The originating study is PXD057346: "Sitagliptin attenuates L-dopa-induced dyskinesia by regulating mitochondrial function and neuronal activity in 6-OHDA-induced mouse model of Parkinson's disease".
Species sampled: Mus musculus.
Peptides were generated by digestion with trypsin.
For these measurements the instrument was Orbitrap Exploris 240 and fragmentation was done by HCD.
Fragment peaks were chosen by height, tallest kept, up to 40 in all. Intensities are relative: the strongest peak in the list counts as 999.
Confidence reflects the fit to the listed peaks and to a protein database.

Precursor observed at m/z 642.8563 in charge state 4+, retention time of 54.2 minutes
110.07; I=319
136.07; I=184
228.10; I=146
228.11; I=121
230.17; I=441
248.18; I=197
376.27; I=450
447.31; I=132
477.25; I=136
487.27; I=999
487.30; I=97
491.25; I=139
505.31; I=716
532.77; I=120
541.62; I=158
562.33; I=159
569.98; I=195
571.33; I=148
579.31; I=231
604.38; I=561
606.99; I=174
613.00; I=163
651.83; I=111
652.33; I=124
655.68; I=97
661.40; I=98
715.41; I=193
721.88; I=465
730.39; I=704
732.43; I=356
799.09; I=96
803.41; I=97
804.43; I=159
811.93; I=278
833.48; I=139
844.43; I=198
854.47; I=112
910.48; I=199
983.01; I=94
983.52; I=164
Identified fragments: y1 +K[TMT6plex] (376.27), y2 +E (505.31), y3 +V (604.38), y4 +Q (732.43), y5 +T (833.48), b8++ (730.39), b8+++ (487.27), b9++ +Y (811.93), b9+++ (541.62), b10+++ +L (579.31), b11+++ +T (613.00), b12++ +Q (983.01), b12+++ (655.68), y2-H2O (487.30), y4-NH3 (715.41), b6-NH3++ (571.33), b8-NH3++ (721.88), b9-NH3++ (803.41), b11-NH3++ (910.48), Y immonium (136.07), cleaved tag (230.17), b12++ M+1 (983.52)
Ranking:
- [TMT6plex]-K[TMT6plex]AENTRWDYLTQVEK[TMT6plex] (prob. 0.99)
PTMs: a TMT 6/10/11-plex tag on the N-terminus, a TMT 6/10/11-plex tag on K1 and a TMT 6/10/11-plex tag on K15 | Molecular formula: C107[13C]12H189N26[15N]3O33 | Calculated mass: 2567.4316 Da | Precursor error: -13.8 ppm | Matched intensity: 72% | Backbone bonds with an ion: 7 of 14 | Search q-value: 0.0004 | Protein: Calcyclin-binding protein (Cacybp, Q9CXW3) | Measured neutral mass: 2567.396 Da | Order not shown by the fragments: K1-D8